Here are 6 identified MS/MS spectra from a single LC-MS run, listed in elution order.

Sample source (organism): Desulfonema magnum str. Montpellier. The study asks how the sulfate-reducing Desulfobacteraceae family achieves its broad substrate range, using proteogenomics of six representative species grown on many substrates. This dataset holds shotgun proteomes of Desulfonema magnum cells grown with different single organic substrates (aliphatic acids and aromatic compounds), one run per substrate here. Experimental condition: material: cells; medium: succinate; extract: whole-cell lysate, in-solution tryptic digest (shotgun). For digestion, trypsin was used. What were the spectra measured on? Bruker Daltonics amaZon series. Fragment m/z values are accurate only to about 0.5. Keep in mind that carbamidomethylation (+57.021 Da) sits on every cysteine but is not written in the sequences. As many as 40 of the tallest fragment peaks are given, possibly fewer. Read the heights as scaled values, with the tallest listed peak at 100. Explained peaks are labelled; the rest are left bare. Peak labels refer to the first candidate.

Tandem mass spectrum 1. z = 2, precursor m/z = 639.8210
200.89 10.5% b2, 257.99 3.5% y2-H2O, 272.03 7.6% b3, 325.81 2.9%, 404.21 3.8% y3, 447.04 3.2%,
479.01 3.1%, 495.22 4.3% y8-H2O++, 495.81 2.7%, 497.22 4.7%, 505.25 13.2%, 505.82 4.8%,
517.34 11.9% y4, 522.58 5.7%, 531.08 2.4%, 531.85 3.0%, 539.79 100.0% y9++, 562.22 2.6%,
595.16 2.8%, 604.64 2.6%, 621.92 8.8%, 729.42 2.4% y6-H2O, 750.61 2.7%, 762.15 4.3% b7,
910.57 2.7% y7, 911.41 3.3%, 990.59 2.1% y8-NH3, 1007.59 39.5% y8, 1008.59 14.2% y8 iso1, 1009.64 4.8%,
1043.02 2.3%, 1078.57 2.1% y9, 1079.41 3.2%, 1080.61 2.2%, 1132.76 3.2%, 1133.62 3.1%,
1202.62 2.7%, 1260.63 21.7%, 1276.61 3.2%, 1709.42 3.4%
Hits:
* AEAPYDDIKEK (confidence 0.99)

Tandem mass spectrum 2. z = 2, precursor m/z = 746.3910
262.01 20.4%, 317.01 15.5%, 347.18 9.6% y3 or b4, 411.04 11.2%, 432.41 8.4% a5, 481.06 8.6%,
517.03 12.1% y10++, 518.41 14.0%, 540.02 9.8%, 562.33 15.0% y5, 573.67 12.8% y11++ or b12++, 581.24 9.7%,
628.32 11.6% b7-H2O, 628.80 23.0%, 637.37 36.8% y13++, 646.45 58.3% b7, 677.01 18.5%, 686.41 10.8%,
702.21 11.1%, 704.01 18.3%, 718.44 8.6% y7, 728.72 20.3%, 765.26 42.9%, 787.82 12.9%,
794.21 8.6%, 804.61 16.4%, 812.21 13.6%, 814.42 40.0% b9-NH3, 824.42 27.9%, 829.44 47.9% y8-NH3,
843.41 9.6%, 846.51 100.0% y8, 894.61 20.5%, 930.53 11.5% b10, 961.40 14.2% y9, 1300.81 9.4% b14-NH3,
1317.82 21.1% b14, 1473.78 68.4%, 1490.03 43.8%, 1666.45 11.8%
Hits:
* FAGALADQGVSKGDR (confidence 0.99)

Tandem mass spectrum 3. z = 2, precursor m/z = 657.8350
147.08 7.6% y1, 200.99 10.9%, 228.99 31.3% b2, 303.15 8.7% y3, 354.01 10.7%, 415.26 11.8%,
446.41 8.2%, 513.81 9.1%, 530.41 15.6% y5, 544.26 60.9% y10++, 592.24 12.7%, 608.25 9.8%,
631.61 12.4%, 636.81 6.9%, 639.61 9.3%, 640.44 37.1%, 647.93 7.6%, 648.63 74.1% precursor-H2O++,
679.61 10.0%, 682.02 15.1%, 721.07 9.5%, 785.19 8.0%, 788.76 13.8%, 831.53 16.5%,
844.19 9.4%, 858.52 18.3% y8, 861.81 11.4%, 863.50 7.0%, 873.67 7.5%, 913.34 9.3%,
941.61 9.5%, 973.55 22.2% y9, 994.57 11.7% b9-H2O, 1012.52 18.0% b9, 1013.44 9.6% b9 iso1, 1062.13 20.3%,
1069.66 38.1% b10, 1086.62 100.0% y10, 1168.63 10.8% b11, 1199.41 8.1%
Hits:
* VELDAEQNLGVK (confidence 0.99)

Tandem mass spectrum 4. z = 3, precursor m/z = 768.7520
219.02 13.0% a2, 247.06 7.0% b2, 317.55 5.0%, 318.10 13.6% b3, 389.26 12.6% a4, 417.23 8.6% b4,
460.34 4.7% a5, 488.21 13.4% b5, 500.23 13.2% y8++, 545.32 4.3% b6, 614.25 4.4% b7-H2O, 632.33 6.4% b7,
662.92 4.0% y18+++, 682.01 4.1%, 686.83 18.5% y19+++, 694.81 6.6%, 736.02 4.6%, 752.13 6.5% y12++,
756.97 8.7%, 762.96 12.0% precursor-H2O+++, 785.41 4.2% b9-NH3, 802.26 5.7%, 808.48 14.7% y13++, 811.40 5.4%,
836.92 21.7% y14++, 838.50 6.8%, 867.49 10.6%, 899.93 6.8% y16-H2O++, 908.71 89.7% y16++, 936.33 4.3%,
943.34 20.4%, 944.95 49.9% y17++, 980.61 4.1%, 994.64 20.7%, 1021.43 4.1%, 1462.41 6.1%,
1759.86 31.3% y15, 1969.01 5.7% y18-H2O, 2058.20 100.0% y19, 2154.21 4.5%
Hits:
* FVAVAGSGIDQFITEKPYYAK (confidence 0.99)

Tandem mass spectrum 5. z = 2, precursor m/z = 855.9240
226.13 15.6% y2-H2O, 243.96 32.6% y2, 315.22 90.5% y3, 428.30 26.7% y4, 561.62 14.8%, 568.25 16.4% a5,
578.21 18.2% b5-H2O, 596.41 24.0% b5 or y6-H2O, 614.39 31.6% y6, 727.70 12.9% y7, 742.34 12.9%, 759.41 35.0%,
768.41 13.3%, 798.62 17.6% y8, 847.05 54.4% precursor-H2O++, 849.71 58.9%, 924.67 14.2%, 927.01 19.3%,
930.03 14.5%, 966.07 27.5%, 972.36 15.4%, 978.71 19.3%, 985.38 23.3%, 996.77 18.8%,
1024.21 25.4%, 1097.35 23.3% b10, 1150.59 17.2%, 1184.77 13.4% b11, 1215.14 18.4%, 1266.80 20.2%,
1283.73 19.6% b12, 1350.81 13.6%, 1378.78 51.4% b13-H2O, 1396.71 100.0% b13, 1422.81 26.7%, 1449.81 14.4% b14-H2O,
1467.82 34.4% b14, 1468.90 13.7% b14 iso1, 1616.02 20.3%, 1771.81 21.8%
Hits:
* FFSDVSDDALSVIAPK (confidence 0.99)

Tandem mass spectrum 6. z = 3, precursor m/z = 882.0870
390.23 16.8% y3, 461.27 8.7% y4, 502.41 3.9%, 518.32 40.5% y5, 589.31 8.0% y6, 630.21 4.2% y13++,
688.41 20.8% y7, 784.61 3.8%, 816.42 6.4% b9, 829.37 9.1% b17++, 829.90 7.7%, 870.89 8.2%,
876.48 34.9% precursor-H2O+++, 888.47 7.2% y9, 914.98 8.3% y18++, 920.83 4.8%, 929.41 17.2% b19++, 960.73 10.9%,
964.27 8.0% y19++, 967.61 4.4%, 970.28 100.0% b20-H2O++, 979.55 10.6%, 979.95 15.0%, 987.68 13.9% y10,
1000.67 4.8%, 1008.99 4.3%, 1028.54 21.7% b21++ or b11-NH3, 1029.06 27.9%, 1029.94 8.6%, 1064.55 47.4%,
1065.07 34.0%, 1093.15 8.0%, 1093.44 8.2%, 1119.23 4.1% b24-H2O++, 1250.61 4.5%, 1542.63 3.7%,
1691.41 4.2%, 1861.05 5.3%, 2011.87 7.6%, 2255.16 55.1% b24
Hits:
* ESGGSVEAVDNEIVDGVVTVVAGADQK (confidence 0.90)